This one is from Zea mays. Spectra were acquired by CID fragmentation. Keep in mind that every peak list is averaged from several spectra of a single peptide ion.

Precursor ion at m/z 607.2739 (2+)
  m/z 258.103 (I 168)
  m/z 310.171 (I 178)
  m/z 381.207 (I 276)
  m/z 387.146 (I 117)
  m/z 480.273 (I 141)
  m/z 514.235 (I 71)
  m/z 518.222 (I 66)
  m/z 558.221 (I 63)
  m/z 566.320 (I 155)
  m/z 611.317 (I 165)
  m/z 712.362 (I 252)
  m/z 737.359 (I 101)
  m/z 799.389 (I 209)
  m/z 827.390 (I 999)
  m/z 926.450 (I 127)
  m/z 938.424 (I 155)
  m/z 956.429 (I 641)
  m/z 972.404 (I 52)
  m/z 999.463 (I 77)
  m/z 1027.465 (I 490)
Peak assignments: 258.103 b3; 310.171 y2; 381.207 y3; 387.146 b4; 480.273 y4; 514.235 y9²⁺; 611.317 y5; 712.362 y6; 827.390 y7; 938.424 y8-H2O; 956.429 y8; 1027.465 y9
Proposed sequence: DAAEN(+0.98)TMVAYK
Conf.: confident, 99%
Next best: -
Theoretical neutral mass: 1212.5333 Da
Matched intensity: 81%
Order not fixed by the main ion series: D1-A2, Y10-K11